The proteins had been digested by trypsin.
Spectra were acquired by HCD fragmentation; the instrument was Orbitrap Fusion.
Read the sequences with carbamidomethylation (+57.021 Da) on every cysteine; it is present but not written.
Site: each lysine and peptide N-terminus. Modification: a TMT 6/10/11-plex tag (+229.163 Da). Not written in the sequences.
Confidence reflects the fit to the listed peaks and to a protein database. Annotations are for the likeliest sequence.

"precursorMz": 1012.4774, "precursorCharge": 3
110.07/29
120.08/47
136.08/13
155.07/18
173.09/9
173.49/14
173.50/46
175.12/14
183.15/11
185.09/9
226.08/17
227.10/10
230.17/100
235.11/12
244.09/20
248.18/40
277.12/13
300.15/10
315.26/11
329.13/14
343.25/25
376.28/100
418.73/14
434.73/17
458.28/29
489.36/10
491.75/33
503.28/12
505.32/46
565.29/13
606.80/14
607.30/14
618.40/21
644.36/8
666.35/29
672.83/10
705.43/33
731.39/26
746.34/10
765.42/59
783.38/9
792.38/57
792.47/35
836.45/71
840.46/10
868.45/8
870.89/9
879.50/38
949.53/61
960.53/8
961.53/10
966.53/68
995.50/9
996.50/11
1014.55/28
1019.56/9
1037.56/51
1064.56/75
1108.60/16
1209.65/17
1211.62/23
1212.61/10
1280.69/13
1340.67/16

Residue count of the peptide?
A total of 23 residues.

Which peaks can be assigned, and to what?
y(1) +R: 175.12
y(8): 995.50
b(1) +L: 343.25
b(2) +D: 458.28
b(3) +W: 644.36
b(4) +S: 731.39
b(5) +H: 868.45
b(5)++: 434.73
b(6)++ +N: 491.75
b(7)++ +F: 565.29
b(9)++ +TN: 672.83
b(10)++ +M(ox): 746.34
b(8)-H2O: 1212.61
b(8)-H2O++: 606.80
a(1): 315.26
a(5): 840.46
immonium H: 110.07
immonium F: 120.08
immonium Y: 136.08
cleaved tag: 230.17
b(8)-H2O++ isotope: 607.30
y(8) isotope: 996.50

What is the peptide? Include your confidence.
  LDWSHNFTNM(ox)LGYTDAQFTELMR, 98%

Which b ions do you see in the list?
b1, b2, b3, b4, b5, b6, b7, b9 and b10.

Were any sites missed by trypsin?
Missed sites: 0.

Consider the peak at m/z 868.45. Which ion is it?
The peak at m/z 868.45 is b(5): the first 5 residues (LDWSH), charge 1+.

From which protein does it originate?
Citrate synthase, mitochondrial (CS, P00889), residues 234 to 256; the same sequence is also encoded elsewhere (other genes: 4).